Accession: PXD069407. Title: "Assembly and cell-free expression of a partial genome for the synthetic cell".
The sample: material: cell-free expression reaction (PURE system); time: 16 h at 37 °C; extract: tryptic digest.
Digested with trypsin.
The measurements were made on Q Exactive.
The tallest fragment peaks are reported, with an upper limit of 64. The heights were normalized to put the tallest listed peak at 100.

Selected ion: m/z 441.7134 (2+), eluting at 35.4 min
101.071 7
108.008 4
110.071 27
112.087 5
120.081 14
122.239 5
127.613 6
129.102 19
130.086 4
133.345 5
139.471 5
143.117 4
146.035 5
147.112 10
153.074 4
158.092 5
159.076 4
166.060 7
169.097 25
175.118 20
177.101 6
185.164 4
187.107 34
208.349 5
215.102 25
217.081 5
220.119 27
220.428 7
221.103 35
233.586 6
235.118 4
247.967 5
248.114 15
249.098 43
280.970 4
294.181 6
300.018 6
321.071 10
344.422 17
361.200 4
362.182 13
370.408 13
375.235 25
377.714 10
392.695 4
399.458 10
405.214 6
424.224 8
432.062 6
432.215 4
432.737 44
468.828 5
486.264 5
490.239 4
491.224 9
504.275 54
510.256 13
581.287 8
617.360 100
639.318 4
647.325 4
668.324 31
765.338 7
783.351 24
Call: VDSASEFK - 99%
Elemental formula: C38H59N9O15; Calculated mass: 881.4131 Da; Precursor error: -0.9 ppm; Cleavages seen: 6 of 7; Protein match: Alanine--tRNA ligase (alaS, Q8X3W8); Precursor neutral mass: 881.412 Da
Peak annotations: 147.11 y1, 294.18 y2, 510.26 y4, 581.29 y5, 668.32 y6, 783.35 y7, 215.10 b2, 129.10 y1-H2O, 130.09 y1-NH3, 405.21 y3-H2O, 765.34 y7-H2O, 187.11 a2, 120.08 imm. F